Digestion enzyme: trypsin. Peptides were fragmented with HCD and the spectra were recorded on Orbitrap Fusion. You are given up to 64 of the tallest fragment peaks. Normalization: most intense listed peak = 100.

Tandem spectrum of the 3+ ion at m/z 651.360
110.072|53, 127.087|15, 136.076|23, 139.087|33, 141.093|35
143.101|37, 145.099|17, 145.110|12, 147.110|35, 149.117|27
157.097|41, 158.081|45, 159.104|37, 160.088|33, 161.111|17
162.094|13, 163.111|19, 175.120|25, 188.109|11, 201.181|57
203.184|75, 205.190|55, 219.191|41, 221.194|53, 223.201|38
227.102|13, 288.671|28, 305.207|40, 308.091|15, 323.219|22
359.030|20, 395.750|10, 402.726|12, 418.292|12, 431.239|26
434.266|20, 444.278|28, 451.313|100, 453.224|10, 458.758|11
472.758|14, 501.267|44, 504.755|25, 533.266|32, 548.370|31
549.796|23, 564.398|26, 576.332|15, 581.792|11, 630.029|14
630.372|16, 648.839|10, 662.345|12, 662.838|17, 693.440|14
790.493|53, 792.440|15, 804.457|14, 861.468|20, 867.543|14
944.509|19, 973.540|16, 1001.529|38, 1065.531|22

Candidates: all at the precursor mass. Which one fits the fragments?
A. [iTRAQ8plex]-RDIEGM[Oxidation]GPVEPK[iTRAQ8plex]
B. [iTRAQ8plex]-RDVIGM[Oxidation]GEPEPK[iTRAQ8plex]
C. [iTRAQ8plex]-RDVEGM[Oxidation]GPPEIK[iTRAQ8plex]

C, [iTRAQ8plex]-RDVEGM[Oxidation]GPPEIK[iTRAQ8plex].

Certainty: 99%
Marked peaks:
mz,ion
288.671,b2 2+
395.750,y4 2+
402.726,b4 2+
431.239,b5 2+
444.278,y5 2+
451.313,y1
504.755,b6 2+
533.266,b7 2+
564.398,y2
576.332,b2
581.792,b8 2+
630.029,parent-CH4SO 3+
693.440,y3
790.493,y4
804.457,b4
861.468,b5
944.509,b6-CH4SO
1001.529,b7-CH4SO
1065.531,b7